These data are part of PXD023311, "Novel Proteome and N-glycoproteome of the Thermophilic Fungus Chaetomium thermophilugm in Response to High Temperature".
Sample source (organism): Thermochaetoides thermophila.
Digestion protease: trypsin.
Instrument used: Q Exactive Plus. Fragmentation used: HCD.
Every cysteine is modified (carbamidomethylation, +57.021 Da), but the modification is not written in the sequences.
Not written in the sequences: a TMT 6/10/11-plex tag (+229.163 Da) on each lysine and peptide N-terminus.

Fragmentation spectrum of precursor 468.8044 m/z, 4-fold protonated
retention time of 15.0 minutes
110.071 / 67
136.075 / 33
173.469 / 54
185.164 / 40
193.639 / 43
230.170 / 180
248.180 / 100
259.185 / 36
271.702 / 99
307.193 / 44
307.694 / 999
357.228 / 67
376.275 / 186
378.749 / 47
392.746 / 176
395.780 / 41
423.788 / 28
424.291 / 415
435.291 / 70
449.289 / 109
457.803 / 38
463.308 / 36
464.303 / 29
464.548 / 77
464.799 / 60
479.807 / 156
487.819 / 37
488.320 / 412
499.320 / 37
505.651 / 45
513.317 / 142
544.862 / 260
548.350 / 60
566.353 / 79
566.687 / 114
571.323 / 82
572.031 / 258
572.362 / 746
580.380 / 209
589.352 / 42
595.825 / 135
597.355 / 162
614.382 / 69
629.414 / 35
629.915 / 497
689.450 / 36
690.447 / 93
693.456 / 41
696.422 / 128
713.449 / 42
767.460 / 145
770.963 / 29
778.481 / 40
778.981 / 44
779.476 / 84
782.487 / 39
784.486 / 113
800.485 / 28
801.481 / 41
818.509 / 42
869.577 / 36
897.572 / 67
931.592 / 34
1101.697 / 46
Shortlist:
#1 RLDVALQGGKK (confidence 0.99)
Mods: only the fixed ones | Theoretical neutral mass: 1871.1925 Da | Explained intensity: 62% | Cleavages seen: 8 of 10 | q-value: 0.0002 | From protein: Glutathione S-transferase-like protein (CTHT_0020140, G0S391)
Peak labels: 193.64 is b1(2+) | 230.17 is whole tag | 307.69 is b3(2+) | 357.23 is b4(2+) | 376.28 is y1 | 392.75 is b5(2+) | 395.78 is y3(2+) | 424.29 is y4(2+) | 449.29 is b6(2+) | 464.30 is prec-18(4+) | 464.55 is prec-17(4+) | 464.80 is prec-17(4+) iso1 | 479.81 is y5-17(2+) | 488.32 is y5(2+) | 513.32 is b7(2+) | 544.86 is y6(2+) | 580.38 is y7(2+) | 597.36 is b3-17 | 614.38 is b3 | 629.92 is y8(2+) | 696.42 is b4-17 | 713.45 is b4 | 767.46 is b5-17 | 784.49 is b5 | 869.58 is a6 | 897.57 is b6